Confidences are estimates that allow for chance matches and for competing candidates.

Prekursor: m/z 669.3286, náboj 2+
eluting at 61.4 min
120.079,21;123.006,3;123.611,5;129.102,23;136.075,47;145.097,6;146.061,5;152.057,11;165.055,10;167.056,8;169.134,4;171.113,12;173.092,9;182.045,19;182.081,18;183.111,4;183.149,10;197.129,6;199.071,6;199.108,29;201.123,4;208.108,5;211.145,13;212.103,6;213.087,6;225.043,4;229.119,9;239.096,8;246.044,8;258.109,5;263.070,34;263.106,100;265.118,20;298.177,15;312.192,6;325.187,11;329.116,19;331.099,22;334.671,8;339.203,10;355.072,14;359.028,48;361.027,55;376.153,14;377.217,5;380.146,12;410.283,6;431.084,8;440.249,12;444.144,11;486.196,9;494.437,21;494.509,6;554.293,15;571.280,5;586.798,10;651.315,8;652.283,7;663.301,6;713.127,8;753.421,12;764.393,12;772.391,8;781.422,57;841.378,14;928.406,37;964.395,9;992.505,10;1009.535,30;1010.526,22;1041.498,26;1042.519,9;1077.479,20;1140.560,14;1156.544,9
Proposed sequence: TPIQNNLLDM[Oxidation]Y
Match probability: 0.99
PTMs: oxidation on M10 | Elemental formula: C58H92N14O20S | Calculated mass: 1336.6333 Da | Precursor mass error: +7.0 ppm | From protein: Transcription termination factor 2 (TTF2, Q9UNY4) | Taxon: Homo sapiens | Order taken from the database: T1-P2, N6-L7
Peak identities: Y immonium 136.08, a2 171.11, y1 182.08, b2 199.11, y2-CH4SO 265.12, b3 312.19, y2 329.12, int(PIQ) 339.20, int(LDM[Oxidation]) 376.15, y3-CH4SO 380.15, b4 440.25, y3 444.14, b5 554.29, b6-NH3 651.32, a7 753.42, b7-NH3 764.39, b7 781.42, b9-NH3 992.51, b9 1009.54

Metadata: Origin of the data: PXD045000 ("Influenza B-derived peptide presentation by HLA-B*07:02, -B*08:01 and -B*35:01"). Taxonomy: Homo sapiens. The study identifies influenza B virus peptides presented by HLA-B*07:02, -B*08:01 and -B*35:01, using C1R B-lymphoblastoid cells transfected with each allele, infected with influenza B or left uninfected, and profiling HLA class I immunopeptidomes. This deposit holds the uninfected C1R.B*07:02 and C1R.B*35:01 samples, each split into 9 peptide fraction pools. Sample conditions: strain: C1R.B*35:01; material: B-lymphoblastoid cells; genotype: transfected with HLA-B*35:01; treatment: uninfected; extract: HLA class I peptides immunopurified with W6/32 antibody; fraction: pool 8. No digest: the peptides were measured without adding a protease. The measurements were made on Q Exactive.